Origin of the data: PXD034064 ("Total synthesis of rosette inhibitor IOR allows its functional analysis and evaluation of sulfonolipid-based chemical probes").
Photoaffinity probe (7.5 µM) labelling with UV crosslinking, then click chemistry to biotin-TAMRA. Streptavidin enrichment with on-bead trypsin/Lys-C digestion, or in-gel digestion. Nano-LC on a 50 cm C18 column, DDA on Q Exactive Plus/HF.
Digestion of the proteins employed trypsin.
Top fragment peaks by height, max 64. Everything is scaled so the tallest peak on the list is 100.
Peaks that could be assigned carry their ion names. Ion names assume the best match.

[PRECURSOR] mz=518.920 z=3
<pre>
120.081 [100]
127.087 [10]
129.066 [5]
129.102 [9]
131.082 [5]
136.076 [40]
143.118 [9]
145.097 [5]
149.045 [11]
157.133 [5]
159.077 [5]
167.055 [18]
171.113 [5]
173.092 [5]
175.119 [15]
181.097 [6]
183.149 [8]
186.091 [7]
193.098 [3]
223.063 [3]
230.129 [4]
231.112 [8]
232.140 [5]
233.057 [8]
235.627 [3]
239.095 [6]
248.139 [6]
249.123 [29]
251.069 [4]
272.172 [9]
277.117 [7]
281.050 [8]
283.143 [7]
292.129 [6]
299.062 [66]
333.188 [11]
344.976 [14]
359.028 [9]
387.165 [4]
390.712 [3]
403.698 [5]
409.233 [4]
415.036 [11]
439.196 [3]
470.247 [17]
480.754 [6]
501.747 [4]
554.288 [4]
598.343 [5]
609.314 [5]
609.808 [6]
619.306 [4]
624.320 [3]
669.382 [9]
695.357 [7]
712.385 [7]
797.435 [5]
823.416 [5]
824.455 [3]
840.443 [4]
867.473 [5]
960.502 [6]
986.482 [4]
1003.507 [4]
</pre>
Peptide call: none found
Measured neutral mass: 1553.738 Da